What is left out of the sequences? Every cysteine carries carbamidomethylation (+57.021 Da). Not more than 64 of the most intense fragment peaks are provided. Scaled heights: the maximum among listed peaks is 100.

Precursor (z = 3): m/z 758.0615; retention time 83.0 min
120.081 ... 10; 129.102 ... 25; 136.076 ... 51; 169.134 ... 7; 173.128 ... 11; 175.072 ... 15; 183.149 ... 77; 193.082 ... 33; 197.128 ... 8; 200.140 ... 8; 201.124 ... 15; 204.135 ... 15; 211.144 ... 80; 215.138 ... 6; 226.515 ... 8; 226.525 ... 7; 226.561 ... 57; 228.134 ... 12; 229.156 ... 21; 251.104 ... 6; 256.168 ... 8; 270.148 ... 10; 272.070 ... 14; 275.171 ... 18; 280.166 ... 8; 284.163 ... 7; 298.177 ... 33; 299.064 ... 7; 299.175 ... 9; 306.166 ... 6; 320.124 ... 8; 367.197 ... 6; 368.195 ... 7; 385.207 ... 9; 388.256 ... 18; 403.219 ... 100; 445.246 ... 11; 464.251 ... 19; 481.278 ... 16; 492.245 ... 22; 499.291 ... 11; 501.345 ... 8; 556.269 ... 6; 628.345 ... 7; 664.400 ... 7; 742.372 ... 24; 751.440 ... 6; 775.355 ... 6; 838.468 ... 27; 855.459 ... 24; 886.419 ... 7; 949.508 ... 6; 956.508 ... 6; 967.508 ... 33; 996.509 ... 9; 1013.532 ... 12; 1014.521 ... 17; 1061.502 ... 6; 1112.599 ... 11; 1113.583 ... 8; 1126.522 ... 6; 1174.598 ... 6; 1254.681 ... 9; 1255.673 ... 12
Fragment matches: [(136.08, "immonium Y"), (967.51, "y9+"), (838.47, "y8+"), (129.10, "y1-H2O+"), (855.46, "b8+"), (742.37, "b7+"), (275.17, "y3+"), (388.26, "y4+"), (204.14, "y2+"), (1254.68, "y12+"), (501.35, "y5+"), (200.14, "b2+"), (664.40, "y6+"), (886.42, "b16++"), (751.44, "y7+"), (949.51, "y9-H2O+")]
Interpretation: AKEEGINLYSSLESSYILAGK (99%)
PTMs: none; Molecular formula: C101H162N24O35; Matched intensity: 26%; Cleavages seen: 12 of 20; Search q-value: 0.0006; Measured neutral mass: 2271.163 Da

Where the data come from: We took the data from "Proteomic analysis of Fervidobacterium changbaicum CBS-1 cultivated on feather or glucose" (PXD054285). Derived from Fervidobacterium changbaicum. The sample: strain: CBS-1; genome: CP026721. The proteins were cleaved with trypsin. MS instrument: Orbitrap Exploris 480.